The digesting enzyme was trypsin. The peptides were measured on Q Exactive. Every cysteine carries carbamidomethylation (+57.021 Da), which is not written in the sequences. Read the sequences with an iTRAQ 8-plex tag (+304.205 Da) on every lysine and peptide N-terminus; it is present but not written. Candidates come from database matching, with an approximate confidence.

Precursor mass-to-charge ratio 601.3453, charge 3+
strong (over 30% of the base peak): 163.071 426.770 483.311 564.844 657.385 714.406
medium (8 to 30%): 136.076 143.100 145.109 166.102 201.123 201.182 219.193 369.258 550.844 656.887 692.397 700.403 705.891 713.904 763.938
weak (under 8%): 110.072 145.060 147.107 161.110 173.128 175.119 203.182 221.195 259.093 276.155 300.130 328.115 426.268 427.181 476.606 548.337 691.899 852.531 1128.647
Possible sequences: {"KDLYANNVLSG": "secure, 99%"}
Molecular formula: C66[13C]14H132N20[15N]2O24
Calculated mass: 1801.0195 Da
Matched intensity: 69%
Bond coverage: 8 of 10
Peaks accounted for: {"immonium Y": 136.08, "y2-H2O": 145.06, "y2": 163.07, "LS-CO internal": 173.13, "LS internal": 201.12, "y3": 276.16, "ANN internal": 300.13, "b1^2": 369.26, "b2^2": 426.77, "b3^2": 483.31, "b4^2": 564.84, "b6^2": 657.39, "b7-NH3^2": 705.89, "b7^2": 714.41, "b8^2": 763.94, "b2": 852.53}